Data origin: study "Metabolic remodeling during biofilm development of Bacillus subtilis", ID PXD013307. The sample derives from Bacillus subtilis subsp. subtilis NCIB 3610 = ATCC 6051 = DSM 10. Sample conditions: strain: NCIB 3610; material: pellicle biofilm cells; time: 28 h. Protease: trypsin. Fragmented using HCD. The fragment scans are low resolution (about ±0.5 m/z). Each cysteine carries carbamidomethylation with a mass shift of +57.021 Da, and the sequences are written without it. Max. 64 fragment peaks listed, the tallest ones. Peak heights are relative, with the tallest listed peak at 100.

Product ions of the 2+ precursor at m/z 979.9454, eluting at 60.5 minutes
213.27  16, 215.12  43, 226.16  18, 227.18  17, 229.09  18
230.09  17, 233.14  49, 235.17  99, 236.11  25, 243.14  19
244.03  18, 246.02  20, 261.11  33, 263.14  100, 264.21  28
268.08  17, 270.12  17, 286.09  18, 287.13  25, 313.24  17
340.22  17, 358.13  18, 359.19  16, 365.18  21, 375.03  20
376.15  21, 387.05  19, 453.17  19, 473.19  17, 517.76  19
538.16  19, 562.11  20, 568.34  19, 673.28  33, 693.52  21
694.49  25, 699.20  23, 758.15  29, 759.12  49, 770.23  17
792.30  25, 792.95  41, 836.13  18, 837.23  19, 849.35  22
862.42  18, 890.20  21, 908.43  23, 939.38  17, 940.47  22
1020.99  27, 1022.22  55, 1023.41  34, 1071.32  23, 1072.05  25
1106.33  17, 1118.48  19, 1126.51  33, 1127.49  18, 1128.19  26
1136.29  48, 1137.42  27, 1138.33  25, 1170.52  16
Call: VYLPYGEDWYGYFMR
Probability correct: 99%
Mods: none | Formula: C96H123N19O24S | Calculated monoisotopic mass: 1957.8709 Da | Share of listed intensity explained: 27% | Observed mass: 1957.876 Da
Explained peaks: y3 453.17; y5 673.28; y6 836.13; y7 1022.22; y12^2+ 792.30; b2 263.14; b3 376.15; b4 473.19; b6 693.52; b3-H2O 358.13; a2 235.17; y7 iso1 1023.41